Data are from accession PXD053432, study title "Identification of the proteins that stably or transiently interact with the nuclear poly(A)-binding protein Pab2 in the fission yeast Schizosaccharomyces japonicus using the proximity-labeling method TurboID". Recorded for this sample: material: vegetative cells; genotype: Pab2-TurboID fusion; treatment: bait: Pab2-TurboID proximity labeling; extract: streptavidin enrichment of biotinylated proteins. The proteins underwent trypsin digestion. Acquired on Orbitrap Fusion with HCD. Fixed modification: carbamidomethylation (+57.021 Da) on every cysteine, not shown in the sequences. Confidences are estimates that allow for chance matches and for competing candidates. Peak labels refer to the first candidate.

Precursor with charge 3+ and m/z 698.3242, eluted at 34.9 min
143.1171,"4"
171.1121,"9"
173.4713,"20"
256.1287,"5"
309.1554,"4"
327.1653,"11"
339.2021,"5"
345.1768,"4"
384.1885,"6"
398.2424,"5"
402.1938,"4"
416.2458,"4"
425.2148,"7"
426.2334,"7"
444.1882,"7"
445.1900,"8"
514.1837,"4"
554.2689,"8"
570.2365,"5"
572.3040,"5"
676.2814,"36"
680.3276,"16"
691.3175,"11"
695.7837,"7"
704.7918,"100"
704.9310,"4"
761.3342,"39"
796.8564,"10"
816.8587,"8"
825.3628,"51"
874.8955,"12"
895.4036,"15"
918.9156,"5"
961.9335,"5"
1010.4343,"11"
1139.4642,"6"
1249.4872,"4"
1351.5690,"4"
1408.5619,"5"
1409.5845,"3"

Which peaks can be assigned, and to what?
425.2148 y3 +YSR, 691.3175 y5 +HE, 895.4036 y7 +GF, 1010.4343 y8 +D, 1139.4642 y9 +E, 570.2365 y9++, 1351.5690 y11 +PD, 676.2814 y11++, 1408.5619 y12 +G, 704.7918 y12++, 761.3342 y13++ +I, 796.8564 y14++ +A, 825.3628 y15++ +G, 874.8955 y16++ +V, 961.9335 y18++ +SS, 171.1121 b2 +VA, 345.1768 b4 +SS, 572.3040 b7 +VGA, 695.7837 y12-H2O++, 816.8587 y15-NH3++, 327.1653 b4-H2O, 426.2334 b5-H2O, 143.1171 a2, 339.2021 internal AIGP

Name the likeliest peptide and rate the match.
VASSVGAIGPDEDGFHEYSR
Probability correct: 99%

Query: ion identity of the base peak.
m/z 704.7918 is due to y12++, that is, the last 12 residues (GPDEDGFHEYSR), charge 2+.

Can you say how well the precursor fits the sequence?
The calculated value is m/z 698.3239, and the resulting error is +0.5 ppm.

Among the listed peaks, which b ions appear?
b2, b4 and b7.